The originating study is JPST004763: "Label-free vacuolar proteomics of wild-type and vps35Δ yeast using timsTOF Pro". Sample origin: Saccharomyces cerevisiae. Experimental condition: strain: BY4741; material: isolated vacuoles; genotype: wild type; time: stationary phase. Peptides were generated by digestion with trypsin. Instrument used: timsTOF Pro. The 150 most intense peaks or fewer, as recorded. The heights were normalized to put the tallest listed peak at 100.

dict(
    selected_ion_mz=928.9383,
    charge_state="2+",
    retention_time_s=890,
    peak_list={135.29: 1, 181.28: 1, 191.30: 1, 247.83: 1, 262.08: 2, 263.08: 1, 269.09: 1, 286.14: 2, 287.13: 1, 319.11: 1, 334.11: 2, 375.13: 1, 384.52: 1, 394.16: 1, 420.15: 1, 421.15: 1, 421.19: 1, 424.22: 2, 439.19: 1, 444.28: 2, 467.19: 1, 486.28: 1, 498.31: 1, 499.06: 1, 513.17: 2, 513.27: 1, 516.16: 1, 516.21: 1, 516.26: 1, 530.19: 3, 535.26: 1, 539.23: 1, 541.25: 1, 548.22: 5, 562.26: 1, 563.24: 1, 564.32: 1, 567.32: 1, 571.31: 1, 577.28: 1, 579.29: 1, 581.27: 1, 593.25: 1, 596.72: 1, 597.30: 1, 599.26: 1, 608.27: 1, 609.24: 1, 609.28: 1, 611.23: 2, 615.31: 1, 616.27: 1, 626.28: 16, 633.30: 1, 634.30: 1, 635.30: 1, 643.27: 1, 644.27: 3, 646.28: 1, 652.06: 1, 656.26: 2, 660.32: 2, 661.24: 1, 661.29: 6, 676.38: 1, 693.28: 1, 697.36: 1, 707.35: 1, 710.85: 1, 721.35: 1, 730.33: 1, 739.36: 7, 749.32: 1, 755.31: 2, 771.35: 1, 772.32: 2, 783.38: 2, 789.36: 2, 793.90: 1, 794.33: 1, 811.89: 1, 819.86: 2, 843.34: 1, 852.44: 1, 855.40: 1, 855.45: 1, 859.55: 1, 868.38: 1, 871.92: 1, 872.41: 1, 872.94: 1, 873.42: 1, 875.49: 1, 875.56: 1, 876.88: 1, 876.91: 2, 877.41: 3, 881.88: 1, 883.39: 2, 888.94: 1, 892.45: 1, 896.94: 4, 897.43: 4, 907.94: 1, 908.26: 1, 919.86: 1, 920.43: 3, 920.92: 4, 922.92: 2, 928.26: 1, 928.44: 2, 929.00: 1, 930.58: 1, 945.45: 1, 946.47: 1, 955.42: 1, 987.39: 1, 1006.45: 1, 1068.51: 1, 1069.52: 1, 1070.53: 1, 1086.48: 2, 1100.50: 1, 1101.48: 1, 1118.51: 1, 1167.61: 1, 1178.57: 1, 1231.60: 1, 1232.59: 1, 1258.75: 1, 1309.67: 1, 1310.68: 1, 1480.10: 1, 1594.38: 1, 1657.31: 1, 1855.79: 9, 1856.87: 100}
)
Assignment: NM[Oxidation]GTQIQSEIISDYNK
Chance of being right: 0.90
Modifications: oxidation on M2; Chemical formula: C77H125N21O30S; Mass error: -0.1 ppm; Bond coverage: 10 of 15; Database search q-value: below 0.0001; Protein match: Large ribosomal subunit protein mL53 (MRPL44, P19956); Protein positions: 36-51; Protein's organism: Saccharomyces cerevisiae; Measured neutral mass: 1855.862 Da; Order not shown by the fragments: M2-G3, S8-E9, S12-D13, Y14-K16
Peak annotations: 424.22 y3 | 626.28 y5 | 739.36 y6 | 852.44 y7 | 1068.51 y9 | 1309.67 y11 | 871.92 y15 2+ | 319.11 b3 | 420.15 b4 | 548.22 b5 | 661.29 b6 | 789.36 b7 | 1118.51 b10 | 1231.60 b11 | 608.27 y5-H2O | 609.24 y5-NH3 | 721.35 y6-H2O | 1178.57 y10-H2O | 710.85 y12-NH3 2+ | 644.27 b6-NH3 | 771.35 b7-H2O | 772.32 b7-NH3 | 1100.50 b10-H2O | 1101.48 b10-NH3 | 633.30 a6 | 896.94 prec-CH4SO 2+ | 920.43 prec-NH3 2+ | 1856.87 prec | 287.13 internal GTQ | 1069.52 y9 M+1